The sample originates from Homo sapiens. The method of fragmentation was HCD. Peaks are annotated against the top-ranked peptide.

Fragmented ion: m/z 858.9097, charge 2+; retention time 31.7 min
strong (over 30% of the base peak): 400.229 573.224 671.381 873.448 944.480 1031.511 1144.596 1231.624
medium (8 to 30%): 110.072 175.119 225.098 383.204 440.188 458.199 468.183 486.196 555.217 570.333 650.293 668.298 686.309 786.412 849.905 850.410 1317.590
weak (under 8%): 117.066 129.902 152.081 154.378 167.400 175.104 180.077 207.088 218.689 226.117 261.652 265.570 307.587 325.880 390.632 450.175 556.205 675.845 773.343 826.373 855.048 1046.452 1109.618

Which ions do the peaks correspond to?
y1+: 175.119
y3+: 400.229
y5+: 570.333
y6+: 671.381
y7+: 786.412
y8+: 873.448
y9+: 944.480
y10+: 1031.511
y11+: 1144.596
y12+: 1231.624
b5+: 486.196
b6+: 573.224
b7+: 686.309
b8+: 773.343
b14+: 1317.590
y3-NH3+: 383.204
y13-H2O++: 675.845
b5-H2O+: 468.183
b6-H2O+: 555.217
b7-H2O+: 668.298
b9-H2O+: 826.373
b14-H2O++: 650.293
a5+: 458.199
p-H2O++: 849.905
int. SH-H2O: 207.088
int. SH: 225.098
int. PQ: 226.117
Imm-H: 110.072

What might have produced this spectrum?
  SSSSHSLSASDTGLPQR - confident